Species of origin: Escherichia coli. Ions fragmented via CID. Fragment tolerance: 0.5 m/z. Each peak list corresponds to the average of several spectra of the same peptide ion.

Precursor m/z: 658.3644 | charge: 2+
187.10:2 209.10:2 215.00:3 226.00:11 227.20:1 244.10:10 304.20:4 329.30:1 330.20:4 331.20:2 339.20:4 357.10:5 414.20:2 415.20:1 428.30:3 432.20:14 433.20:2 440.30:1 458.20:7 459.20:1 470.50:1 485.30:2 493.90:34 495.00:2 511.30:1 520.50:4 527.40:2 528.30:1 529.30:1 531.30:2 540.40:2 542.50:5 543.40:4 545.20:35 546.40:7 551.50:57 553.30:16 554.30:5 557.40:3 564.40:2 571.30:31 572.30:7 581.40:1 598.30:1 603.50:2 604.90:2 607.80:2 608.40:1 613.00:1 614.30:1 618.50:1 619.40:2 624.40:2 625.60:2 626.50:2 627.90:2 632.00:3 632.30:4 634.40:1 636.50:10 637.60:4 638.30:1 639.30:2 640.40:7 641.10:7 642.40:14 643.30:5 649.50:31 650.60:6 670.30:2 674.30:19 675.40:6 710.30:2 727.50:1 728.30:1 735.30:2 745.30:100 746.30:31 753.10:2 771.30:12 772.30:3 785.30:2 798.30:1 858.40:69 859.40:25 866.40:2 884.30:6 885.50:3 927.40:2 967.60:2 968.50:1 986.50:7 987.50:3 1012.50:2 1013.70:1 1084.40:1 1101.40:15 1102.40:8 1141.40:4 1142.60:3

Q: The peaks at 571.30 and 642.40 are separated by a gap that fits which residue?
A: Observed 71.10, residue mass 71.04, matched to alanine (A).

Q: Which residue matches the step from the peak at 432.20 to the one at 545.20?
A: The gap comes to 113.00. The residue that fits is leucine or isoleucine (L/I), residue mass 113.08.

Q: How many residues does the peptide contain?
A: The peptide is 11 residues long.

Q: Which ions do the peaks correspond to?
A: 304.20 is y2; 432.20 is y3; 545.20 is y4; 674.30 is y5; 745.30 is y6; 858.40 is y7; 986.50 is y8; 493.90 is y8²⁺; 1101.40 is y9; 551.50 is y9²⁺; 607.80 is y10²⁺; 215.00 is b2; 330.20 is b3; 458.20 is b4; 571.30 is b5; 642.40 is b6; 771.30 is b7; 1012.50 is b9; 553.30 is b5-H2O; 624.40 is b6-H2O; 866.40 is b8-H2O; 187.10 is a2; 649.50 is prec-H2O²⁺; 433.20 is y3 13C; 459.20 is b4 13C; 572.30 is b5 13C; 643.30 is b6 13C; 675.40 is y5 13C; 746.30 is y6 13C; 772.30 is b7 13C; 859.40 is y7 13C; 987.50 is y8 13C; 1102.40 is y9 13C

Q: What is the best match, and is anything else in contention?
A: TIDKLAELQER [99%]

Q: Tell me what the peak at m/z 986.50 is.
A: m/z 986.50 is labelled y8, which refers to the last 8 residues (KLAELQER), charge 1+.

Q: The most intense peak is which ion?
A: m/z 745.30 is assigned as y6, that is, the last 6 residues (AELQER), charge 1+.

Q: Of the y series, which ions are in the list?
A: y2, y3, y4, y5, y6, y7, y8, y9 and y10.

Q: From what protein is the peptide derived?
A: Fumarate reductase flavoprotein subunit (frdA, P00363), residues 476 to 486.